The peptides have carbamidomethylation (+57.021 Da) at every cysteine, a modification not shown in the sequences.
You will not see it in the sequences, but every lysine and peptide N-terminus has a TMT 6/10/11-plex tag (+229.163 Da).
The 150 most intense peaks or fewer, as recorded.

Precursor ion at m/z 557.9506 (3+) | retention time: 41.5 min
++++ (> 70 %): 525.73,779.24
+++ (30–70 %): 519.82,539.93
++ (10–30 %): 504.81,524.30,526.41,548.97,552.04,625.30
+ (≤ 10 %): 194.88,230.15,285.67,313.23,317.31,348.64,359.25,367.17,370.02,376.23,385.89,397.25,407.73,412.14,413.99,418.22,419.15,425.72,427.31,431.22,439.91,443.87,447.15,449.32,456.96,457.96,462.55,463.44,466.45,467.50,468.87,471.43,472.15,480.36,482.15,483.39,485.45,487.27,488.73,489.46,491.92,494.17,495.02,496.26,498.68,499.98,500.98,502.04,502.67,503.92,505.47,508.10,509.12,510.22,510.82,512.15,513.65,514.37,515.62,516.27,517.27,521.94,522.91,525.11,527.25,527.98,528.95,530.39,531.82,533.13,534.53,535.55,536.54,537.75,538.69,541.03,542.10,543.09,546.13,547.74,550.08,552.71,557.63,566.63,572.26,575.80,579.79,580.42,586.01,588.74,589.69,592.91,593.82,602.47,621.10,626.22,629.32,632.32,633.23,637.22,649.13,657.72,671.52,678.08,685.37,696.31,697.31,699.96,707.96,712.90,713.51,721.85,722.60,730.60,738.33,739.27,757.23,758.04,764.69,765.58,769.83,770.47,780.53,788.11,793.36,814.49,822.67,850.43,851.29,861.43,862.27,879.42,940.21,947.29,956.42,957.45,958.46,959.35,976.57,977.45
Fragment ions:
488.73,y9²⁺
496.26,b2
519.82,b12³⁺
524.30,y10²⁺
552.04,parent-H2O³⁺
588.74,y11²⁺
625.30,b3
626.22,b3 13C
671.52,b10²⁺
696.31,b4
697.31,b4 13C
721.85,b11²⁺
779.24,b12²⁺
Top candidate: HEEAPGHRPTTNP, very strong
Formula: C68[13C]4H111N22[15N]O23
Error: -1.7 ppm
Backbone bonds with an ion: 6 of 12
Observed mass: 1670.830 Da
Specificity: one end was not made by the enzyme

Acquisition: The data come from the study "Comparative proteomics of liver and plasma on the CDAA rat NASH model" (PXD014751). Sample from Rattus norvegicus. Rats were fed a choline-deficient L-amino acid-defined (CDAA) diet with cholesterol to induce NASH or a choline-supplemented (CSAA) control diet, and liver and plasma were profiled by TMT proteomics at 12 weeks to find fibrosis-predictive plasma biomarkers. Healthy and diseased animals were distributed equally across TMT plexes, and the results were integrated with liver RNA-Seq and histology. Proteins were cut into peptides with trypsin. Fragmentation by CID; spectra measured on Orbitrap Fusion Lumos. The fragment scans are low resolution (about ±0.5 m/z).